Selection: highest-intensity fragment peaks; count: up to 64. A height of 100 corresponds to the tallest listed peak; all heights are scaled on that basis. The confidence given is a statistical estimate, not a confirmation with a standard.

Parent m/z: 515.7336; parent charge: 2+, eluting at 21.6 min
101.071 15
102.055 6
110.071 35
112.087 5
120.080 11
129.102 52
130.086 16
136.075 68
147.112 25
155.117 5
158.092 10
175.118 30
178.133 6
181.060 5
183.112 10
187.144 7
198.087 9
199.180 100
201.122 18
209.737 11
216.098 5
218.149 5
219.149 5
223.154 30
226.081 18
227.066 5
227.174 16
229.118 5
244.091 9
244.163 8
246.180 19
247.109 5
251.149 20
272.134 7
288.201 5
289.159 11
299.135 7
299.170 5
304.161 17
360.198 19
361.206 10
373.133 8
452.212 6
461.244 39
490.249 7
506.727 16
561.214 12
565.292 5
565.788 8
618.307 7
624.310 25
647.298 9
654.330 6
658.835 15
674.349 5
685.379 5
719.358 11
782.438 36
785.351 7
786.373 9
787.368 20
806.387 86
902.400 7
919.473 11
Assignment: QDYYTAGGR
Conf.: high
Modifications: none
Error: +1.0 ppm
Intensity explained: 30%
Bond coverage: 7 of 8
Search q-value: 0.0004
Observed mass: 1029.453 Da
Residues the ladder does not order: none
Ion assignments:
ion	m/z
a(1)	101.071
immonium R-NH3	112.087
immonium Y	136.075
y(1)-NH3	158.092
y(1)	175.118
a(2)	216.098
b(2)-H2O	226.081
b(2)-NH3	227.066
b(2)	244.091
y(3)-NH3	272.134
y(3)	289.159
y(4)	360.198
y(5)	461.244
precursor-H2O++	506.727
y(6)	624.310
y(7)	787.368
y(8)	902.400

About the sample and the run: enzyme=trypsin. These spectra were measured on Q Exactive HF.